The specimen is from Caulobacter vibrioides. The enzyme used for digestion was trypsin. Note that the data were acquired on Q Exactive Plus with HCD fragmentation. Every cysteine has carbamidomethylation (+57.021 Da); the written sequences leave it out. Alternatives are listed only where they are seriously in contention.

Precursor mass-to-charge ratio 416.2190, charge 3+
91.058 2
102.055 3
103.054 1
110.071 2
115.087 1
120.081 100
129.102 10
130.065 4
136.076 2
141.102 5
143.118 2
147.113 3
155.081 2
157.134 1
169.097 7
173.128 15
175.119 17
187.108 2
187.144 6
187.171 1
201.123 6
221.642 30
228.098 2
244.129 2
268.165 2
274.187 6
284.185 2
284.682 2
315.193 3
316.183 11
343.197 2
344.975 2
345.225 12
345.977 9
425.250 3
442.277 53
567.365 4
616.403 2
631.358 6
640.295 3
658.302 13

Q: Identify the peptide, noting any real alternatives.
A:
1. KDVEEGFPAVR (firm)

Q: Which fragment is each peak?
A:
175.119  y1
274.187  y2
345.225  y3
442.277  y4
221.642  y4^2
244.129  b2
343.197  b3
658.302  b6
425.250  y4-NH3
640.295  b6-H2O
141.102  int(PA-CO)
169.097  int(PA)
268.165  int(PAV)
102.055  Imm-E
120.081  Imm-F

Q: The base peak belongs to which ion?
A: The peak at m/z 120.081 is the ion Imm-F, which here means the immonium ion of phenylalanine.